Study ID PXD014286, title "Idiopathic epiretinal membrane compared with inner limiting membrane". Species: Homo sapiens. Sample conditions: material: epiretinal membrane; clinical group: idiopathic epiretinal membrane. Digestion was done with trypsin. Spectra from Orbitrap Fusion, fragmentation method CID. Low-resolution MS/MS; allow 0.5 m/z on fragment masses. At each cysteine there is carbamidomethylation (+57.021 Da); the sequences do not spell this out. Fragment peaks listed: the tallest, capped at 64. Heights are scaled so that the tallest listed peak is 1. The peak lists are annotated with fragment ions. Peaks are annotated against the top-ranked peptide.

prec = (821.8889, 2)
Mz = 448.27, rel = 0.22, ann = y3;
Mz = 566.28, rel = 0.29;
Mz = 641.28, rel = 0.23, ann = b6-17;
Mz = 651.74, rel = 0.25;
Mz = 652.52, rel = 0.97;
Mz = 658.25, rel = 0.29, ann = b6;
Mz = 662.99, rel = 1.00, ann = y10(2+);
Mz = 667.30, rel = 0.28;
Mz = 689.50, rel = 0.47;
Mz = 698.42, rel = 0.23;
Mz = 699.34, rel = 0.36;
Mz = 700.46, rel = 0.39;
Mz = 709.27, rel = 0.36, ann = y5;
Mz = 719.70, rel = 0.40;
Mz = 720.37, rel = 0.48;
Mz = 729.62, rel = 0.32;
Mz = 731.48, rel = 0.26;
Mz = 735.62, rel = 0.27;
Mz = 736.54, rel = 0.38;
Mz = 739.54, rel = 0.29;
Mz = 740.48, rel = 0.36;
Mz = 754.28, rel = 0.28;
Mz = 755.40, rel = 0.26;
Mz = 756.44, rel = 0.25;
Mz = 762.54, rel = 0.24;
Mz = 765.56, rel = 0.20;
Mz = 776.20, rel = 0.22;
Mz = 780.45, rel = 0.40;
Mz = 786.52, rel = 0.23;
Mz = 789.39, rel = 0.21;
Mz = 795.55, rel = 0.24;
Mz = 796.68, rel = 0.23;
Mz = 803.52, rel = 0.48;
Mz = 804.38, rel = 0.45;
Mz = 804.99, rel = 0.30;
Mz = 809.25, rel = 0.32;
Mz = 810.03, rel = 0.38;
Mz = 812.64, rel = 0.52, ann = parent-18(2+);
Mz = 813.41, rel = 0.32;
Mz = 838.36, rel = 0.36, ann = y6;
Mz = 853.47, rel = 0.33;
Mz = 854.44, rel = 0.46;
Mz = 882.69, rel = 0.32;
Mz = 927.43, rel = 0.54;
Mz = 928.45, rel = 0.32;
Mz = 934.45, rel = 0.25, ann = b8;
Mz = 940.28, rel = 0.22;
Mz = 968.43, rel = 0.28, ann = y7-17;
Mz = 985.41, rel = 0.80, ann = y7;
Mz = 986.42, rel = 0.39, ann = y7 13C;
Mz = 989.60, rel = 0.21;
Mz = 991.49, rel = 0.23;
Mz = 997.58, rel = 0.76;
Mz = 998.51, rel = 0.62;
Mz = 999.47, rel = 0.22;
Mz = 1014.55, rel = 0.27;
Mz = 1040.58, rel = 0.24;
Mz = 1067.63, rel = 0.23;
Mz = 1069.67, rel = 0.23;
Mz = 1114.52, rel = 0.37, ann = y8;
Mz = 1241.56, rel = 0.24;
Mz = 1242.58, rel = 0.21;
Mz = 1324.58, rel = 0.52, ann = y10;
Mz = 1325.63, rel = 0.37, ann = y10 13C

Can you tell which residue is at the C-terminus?
R = arginine.

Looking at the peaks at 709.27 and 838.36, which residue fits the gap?
Delta = 129.09; match: glutamate (E) (residue mass 129.04).

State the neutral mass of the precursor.
The calculation (m/z − 1.00728) × 2 returns 1641.763 Da.

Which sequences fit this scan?
GFNPLEFENFSWR
Chance of being right: 99%

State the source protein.
Laminin subunit alpha-5 (LAMA5, O15230), residues 892 to 904.

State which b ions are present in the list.
b6 and b8.

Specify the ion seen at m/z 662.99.
m/z 662.99 is assigned as y10(2+), that is, the last 10 residues (PLEFENFSWR), charge 2+.